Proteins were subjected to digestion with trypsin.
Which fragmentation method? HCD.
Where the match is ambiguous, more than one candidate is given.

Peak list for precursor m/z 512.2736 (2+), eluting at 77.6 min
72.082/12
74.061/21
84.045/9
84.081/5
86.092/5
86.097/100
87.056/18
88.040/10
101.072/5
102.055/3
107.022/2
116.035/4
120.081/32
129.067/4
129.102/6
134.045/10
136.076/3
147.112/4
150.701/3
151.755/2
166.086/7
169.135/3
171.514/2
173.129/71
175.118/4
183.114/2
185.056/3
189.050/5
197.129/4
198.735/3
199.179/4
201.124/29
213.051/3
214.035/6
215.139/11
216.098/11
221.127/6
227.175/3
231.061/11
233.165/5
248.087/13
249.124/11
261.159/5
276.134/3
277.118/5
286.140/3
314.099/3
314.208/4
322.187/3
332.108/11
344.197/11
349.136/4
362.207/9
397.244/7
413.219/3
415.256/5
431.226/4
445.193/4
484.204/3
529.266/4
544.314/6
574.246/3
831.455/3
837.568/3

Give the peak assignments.
  134.045 y1
  248.087 y2
  349.136 y3
  201.124 b2
  314.208 b3
  415.256 b4
  116.035 y1-H2O
  231.061 y2-NH3
  332.108 y3-NH3
  445.193 y4-NH3
  183.114 b2-H2O
  397.244 b4-H2O
  544.314 b5-H2O
  173.129 a2
  197.129 internal LT-H2O
  199.179 internal LL-CO
  215.139 internal LT
  216.098 internal TN
  221.127 internal TF-CO
  227.175 internal LL
  233.165 internal FL-CO
  249.124 internal TF
  261.159 internal FL
  344.197 internal LTF-H2O
  362.207 internal LTF
  74.061 immonium T
  86.097 immonium L/I
  87.056 immonium N
  88.040 immonium D
  120.081 immonium F

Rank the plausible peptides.
SLLTFLTND (confident)

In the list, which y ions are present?
y1, y2 and y3.

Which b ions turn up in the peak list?
b2, b3 and b4.

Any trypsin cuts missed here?
Zero missed sites.

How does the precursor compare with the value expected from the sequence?
The mass error is +4.1 ppm, as the calculated m/z is 512.2715.